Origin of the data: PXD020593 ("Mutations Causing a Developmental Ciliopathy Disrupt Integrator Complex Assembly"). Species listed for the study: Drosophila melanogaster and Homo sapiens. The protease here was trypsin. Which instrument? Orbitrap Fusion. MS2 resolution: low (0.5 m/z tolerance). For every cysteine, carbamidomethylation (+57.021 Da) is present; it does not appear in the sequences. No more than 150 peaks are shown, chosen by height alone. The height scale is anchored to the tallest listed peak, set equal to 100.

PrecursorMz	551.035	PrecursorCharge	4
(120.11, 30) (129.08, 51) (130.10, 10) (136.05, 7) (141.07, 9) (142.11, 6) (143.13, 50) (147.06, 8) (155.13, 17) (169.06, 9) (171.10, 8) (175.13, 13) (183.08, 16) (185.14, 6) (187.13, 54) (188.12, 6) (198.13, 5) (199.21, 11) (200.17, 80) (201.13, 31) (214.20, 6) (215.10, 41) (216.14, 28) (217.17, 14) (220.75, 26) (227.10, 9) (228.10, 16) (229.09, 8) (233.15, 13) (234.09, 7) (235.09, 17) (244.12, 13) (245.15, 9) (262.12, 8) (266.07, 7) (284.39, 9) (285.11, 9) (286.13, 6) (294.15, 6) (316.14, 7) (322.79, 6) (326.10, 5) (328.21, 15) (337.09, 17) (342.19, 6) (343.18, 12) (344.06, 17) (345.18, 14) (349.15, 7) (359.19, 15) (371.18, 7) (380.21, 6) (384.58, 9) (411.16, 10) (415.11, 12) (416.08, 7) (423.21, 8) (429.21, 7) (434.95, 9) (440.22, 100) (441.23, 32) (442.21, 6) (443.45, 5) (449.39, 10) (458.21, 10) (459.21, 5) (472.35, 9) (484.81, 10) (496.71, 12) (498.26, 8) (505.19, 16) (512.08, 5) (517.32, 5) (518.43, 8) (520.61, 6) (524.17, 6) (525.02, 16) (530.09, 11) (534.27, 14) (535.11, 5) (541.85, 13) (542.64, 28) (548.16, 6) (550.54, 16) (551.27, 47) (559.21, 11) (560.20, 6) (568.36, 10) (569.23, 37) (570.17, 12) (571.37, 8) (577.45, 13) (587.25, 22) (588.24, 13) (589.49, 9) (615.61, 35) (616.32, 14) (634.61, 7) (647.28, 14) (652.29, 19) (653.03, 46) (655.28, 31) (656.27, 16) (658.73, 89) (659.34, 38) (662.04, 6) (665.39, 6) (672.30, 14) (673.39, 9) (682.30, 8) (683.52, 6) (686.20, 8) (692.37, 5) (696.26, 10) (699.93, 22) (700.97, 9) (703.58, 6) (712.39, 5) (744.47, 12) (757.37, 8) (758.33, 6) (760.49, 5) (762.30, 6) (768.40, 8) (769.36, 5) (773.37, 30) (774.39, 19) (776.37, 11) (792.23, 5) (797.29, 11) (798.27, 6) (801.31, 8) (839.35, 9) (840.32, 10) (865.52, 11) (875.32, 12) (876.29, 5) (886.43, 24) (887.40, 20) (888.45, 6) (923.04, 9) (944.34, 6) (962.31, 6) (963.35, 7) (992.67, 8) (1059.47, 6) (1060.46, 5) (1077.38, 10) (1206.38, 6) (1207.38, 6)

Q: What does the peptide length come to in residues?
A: The peptide is 19 residues long.

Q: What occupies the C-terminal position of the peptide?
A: R (arginine).

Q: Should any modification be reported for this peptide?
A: No, nothing to report.

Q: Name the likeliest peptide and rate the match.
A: NIEDELSRFEAEISKPPAR
Estimated confidence: 99%

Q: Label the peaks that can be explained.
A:
175.13  y1
343.18  y3
440.22  y4
568.36  y5
655.28  y6
768.40  y7
484.81  y9^2+
744.47  y13^2+
865.52  y15^2+
923.04  y16^2+
615.61  y16^3+
658.73  y17^3+
472.35  b4
653.03  b11^2+
423.21  y4-NH3
200.17  a2
228.10  b2 or y2-H2O
120.11  immonium F
441.23  y4 isotope
656.27  y6 isotope

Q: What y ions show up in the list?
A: y1, y3, y4, y5, y6, y7, y9, y13, y15, y16 and y17.

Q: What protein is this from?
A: RNA-binding protein 42 (Dmel\CG2931, Q9VND7, Drosophila melanogaster), residues 7 to 25.